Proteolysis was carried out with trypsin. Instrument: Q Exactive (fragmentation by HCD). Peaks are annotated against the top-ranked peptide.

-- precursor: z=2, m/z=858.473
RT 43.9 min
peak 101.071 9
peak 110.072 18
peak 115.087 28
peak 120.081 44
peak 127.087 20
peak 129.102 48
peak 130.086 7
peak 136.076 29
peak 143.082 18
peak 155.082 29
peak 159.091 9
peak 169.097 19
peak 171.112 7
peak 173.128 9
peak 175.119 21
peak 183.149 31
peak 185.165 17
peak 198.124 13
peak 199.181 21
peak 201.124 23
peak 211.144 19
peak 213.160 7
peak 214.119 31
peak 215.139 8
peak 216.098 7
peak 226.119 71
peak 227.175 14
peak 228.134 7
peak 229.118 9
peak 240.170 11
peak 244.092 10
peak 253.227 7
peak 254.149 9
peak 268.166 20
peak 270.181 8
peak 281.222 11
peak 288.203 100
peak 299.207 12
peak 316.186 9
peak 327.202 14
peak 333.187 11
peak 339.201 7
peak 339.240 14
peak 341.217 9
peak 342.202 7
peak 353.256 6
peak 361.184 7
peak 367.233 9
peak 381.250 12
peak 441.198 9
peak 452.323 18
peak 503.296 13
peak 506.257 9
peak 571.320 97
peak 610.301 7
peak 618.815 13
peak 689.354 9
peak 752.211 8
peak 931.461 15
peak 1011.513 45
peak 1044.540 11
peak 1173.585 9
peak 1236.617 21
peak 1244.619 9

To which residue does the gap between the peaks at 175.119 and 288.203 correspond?
The peaks are 113.084 apart, matching leucine or isoleucine (L/I) with residue mass 113.084.

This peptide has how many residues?
The peptide has 16 residues.

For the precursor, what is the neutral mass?
1714.931 Da = 2 × (m/z − 1.00728).

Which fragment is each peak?
y1 = 175.119; y2 = 288.203; y5 = 571.320; y9 = 1011.513; y9++ = 506.257; y11 = 1236.617; y11++ = 618.815; b2 = 213.160; b3 = 270.181; b4 = 367.233; y11-NH3++ = 610.301; a2 = 185.165; a4 = 339.240; internal-VGP = 254.149; internal-GPL = 268.166; internal-LPQ = 339.201; internal-PEVD = 441.198; imm. Q = 101.071

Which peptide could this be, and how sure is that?
LVGPLPQPEVDPADLR
Assignment confidence: confident, 99%
Probable co-eluting peptide: AAALFAEINQGEGITGR, 2+, precursor 859.44. Ions: b2 = 143.082; b3 = 214.119; b4 = 327.202; y3 = 333.187; y5 = 503.296; y7 = 689.354; y9 = 931.461; y10 = 1044.540; y11 = 1173.585; y12 = 1244.619